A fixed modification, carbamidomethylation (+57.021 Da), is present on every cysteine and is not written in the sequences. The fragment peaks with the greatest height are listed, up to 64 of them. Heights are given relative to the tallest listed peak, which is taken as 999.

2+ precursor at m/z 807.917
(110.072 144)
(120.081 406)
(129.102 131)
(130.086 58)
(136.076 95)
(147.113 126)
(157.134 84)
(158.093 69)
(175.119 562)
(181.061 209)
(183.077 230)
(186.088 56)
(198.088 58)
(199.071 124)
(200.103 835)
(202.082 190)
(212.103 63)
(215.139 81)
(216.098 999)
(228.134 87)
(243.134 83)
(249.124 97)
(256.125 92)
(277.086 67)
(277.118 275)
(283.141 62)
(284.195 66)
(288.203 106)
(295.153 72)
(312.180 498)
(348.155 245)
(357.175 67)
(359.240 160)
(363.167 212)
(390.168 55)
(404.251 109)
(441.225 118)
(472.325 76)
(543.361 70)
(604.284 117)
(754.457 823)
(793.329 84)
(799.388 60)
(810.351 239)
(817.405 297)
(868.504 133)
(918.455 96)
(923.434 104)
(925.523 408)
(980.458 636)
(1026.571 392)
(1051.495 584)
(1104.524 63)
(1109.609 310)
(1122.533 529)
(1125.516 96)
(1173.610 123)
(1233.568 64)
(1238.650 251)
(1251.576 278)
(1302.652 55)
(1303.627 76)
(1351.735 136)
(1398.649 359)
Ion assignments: y1 = 175.119; y2 = 288.203; y3 = 359.240; y4 = 472.325; y5 = 543.361; y7 = 754.457; y8 = 868.504; y9 = 925.523; y10 = 1026.571; y11 = 1173.610; y12 = 1302.652; b2 = 200.103; y1-NH3 = 158.093; y11-CH4SO = 1109.609; y12-CH4SO = 1238.650; y13-CH4SO = 1351.735; b2-NH3 = 183.077; int PNA = 283.141; int LEM(+15.99) = 390.168
Proposed sequence: AQLEM(+15.99)TGNPNALALR
Probability: 99%
Modifications: oxidation on M5
Monoisotopic mass: 1613.8195 Da
Bond coverage: 12 of 14
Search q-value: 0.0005
Measured neutral mass: 1613.819 Da
Residues whose order the peaks leave open: A1-Q2, P9-N10

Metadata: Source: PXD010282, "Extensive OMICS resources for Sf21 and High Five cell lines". The study's record names Spodoptera frugiperda and Trichoplusia ni. Recorded for this sample: strain: Sf21; material: cells; extract: tryptic peptides, high pH reversed-phase prefractionated; method: MaxQuant Andromeda peak list, HCD FTMS. Proteins were subjected to digestion with trypsin. Charge deconvolution was applied to those fragments whose charge was readable.